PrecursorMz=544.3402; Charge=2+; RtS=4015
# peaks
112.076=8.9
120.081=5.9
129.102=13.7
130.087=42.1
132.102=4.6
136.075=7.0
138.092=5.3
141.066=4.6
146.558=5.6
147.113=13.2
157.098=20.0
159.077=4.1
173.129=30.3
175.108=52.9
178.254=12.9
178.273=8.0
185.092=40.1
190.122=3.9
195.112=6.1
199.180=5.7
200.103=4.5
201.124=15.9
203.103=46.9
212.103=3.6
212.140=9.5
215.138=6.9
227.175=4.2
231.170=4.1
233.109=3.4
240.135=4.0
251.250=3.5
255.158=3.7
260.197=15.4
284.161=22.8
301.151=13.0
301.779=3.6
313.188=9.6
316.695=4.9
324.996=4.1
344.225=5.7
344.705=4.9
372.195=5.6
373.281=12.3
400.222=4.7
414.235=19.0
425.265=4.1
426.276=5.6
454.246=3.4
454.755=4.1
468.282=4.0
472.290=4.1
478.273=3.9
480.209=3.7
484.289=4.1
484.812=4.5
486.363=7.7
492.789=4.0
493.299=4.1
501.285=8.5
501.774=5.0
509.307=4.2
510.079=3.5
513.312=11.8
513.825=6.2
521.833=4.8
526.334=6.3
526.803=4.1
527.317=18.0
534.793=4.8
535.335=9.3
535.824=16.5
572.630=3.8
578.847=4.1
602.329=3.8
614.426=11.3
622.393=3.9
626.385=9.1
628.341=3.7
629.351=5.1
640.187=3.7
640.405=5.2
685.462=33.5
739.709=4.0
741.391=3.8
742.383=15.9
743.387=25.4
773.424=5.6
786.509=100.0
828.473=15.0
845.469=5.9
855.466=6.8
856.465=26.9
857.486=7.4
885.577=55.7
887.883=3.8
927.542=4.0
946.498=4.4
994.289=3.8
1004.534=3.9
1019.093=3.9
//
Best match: TTVTAQILLK
ID confidence: secure, 99%
Elemental formula: C49H90N12O15
Calculated monoisotopic mass: 1086.6649 Da
Error: +0.9 ppm
Bonds covered: 8 of 9
Taxon: Homo sapiens
Precursor neutral mass: 1086.666 Da
Fragment annotation: 129.10 y1-H2O; 130.09 y1-NH3; 147.11 y1; 173.13 internal-TV-CO; 175.11 a2; 185.09 b2-H2O; 199.18 internal-IL-CO; 200.10 internal-AQ; 201.12 internal-TV; 203.10 b2; 227.18 internal-IL; 260.20 y2; 284.16 b3-H2O; 301.15 internal-TAQ; 313.19 internal-AQI; 373.28 y3; 400.22 internal-VTAQ; 414.24 internal-TAQI; 484.81 y9-H2O++; 486.36 y4; 535.34 p-H2O++; 535.82 p-NH3++; 614.43 y5; 685.46 y6; 786.51 y7; 885.58 y8

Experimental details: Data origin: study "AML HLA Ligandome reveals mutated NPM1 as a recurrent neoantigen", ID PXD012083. Species: Homo sapiens. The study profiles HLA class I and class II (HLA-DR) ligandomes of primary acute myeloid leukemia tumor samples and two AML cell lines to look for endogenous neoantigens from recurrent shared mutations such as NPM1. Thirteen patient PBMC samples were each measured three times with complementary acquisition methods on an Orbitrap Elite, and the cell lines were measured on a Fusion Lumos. The sample: clinical group: acute myeloid leukemia; extract: HLA-bound peptides (immunoprecipitation). No enzymatic digestion preceded the measurement of these peptides. Fragmentation was done with HCD.